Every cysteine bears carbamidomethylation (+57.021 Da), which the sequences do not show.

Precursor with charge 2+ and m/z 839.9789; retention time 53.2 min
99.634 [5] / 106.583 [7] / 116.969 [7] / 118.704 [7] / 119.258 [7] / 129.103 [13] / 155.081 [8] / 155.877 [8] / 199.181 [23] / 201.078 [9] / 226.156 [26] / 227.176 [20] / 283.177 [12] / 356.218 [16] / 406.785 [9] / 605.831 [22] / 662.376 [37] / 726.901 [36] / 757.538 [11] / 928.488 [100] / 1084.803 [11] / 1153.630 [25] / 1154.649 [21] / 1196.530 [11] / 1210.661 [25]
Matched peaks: 928.488 [y8]; 1153.630 [y10 +PK]; 1210.661 [y11 +G]; 605.831 [y11^2]; 662.376 [y12^2 +L]; 726.901 [y13^2 +E]; 227.176 [b2 +LL]; 356.218 [b3 +E]; 199.181 [a2]; 155.081 [internal GP]; 226.156 [internal PK]; 283.177 [internal GPK]
Peptide: LLELGPKPEVAQQTR
Conf.: good, 90%
Molecular formula: C74H127N21O23
Theoretical neutral mass: 1677.9414 Da
Bonds covered: 5 of 14
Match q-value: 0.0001
Species: Homo sapiens
Neutral mass: 1677.943 Da
Residues whose order the peaks leave open: P6-K7, P8-R15

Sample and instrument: The sample comes from Homo sapiens. Proteolytic enzyme: trypsin. Setup: Orbitrap Eclipse, HCD.